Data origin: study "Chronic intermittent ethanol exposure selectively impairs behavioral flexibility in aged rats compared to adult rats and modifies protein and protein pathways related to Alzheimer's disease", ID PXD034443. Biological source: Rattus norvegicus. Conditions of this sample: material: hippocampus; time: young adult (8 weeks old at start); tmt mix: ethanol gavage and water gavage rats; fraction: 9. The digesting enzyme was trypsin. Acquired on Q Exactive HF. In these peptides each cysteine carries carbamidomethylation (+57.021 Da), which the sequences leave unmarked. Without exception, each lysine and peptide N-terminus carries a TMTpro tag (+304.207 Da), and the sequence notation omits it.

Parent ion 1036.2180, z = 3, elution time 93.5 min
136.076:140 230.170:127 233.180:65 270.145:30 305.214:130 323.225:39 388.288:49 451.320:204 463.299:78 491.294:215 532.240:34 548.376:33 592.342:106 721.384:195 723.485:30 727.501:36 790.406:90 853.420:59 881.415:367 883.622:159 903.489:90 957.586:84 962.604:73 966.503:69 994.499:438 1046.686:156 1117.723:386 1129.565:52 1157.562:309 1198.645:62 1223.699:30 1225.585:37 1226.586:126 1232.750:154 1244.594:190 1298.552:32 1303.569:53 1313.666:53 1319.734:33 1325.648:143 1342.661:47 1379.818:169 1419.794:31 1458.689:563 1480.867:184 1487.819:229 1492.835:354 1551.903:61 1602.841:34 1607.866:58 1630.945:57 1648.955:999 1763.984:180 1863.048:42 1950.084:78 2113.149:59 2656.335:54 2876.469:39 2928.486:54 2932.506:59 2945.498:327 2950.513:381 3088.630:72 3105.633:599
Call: WTECLYSVDPATFDAYKK, almost certain, 99%
Mods: only the fixed ones
Formula: C125[13C]21H219N25[15N]6O40S
Calculated monoisotopic mass: 3105.6303 Da
Precursor error: +0.6 ppm
Protein match: Oxysterol-binding protein-related protein 1 (Osbpl1a, Q8K4M9)
Location: 775-792
Fragment ions:
136.076 140 imm. Y
230.170 127 n/a
233.180 65 n/a
270.145 30 internal-PAT
305.214 130 tag ion
323.225 39 n/a
388.288 49 n/a
451.320 204 y1
463.299 78 a1
491.294 215 b1
532.240 34 internal-PATFD
548.376 33 n/a
592.342 106 b2
721.384 195 b3
723.485 30 n/a
727.501 36 n/a
790.406 90 n/a
853.420 59 a4
881.415 367 b4
883.622 159 y2
903.489 90 n/a
957.586 84 n/a
962.604 73 n/a
966.503 69 a5
994.499 438 b5
1046.686 156 y3
1117.723 386 y4
1129.565 52 a6
1157.562 309 b6
1198.645 62 n/a
1223.699 30 n/a
1225.585 37 n/a
1226.586 126 b7-H2O
1232.750 154 y5
1244.594 190 b7
1298.552 32 n/a
1303.569 53 n/a
1313.666 53 n/a
1319.734 33 n/a
1325.648 143 b8-H2O
1342.661 47 n/a
1379.818 169 y6
1419.794 31 n/a
1458.689 563 b9
1480.867 184 y7
1487.819 229 n/a
1492.835 354 n/a
1551.903 61 y8
1602.841 34 n/a
1607.866 58 n/a
1630.945 57 y9-H2O
1648.955 999 y9
1763.984 180 y10
1863.048 42 y11
1950.084 78 y12
2113.149 59 y13
2656.335 54 b17
2876.469 39 n/a
2928.486 54 n/a
2932.506 59 n/a
2945.498 327 n/a
2950.513 381 n/a
3088.630 72 n/a
3105.633 599 n/a